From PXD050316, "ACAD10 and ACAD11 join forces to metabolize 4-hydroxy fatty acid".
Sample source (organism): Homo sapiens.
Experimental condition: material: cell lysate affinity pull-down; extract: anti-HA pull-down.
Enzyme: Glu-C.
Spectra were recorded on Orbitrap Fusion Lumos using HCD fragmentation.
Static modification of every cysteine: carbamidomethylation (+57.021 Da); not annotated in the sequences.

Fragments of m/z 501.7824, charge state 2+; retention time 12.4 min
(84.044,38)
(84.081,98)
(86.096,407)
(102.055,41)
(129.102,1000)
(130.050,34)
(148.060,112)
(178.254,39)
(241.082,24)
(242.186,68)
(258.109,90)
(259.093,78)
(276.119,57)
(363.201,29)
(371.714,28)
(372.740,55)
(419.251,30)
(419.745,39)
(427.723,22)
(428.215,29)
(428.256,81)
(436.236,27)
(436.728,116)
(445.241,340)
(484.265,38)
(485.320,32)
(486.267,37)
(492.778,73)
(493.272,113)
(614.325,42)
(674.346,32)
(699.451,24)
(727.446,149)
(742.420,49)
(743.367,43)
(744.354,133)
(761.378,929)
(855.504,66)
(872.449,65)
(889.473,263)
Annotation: 148.06: y1, 276.12: y2, 674.35: y5, 761.38: y6, 889.47: y7, 445.24: y7^2, 242.19: b2, 485.32: b4, 727.45: b6, 855.50: b7, 428.26: b7^2, 130.05: y1-H2O, 258.11: y2-H2O, 259.09: y2-NH3, 743.37: y6-H2O, 744.35: y6-NH3, 872.45: y7-NH3, 436.24: y7-H2O^2, 436.73: y7-NH3^2, 419.25: b7-H2O^2, 419.75: b7-NH3^2, 699.45: a6, 492.78: prec-H2O^2, 493.27: prec-NH3^2, 486.27: int(SRLE), 84.04: Imm-E-H2O, 84.08: Imm-K-NH3, 86.10: Imm-L/I, 102.06: Imm-E
Best candidate: IKSRLEQE [99%]
PTMs: none
Calculated monoisotopic mass: 1001.5506 Da
Precursor mass error: -0.3 ppm
Share of listed intensity explained: 73%
Cleavages seen: 6 of 7
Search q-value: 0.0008
Protein match: Keratin, type I cytoskeletal 19 (KRT19, P08727)
Peptide ends: one end was not made by the enzyme
Stretches of unproven order: L5-E6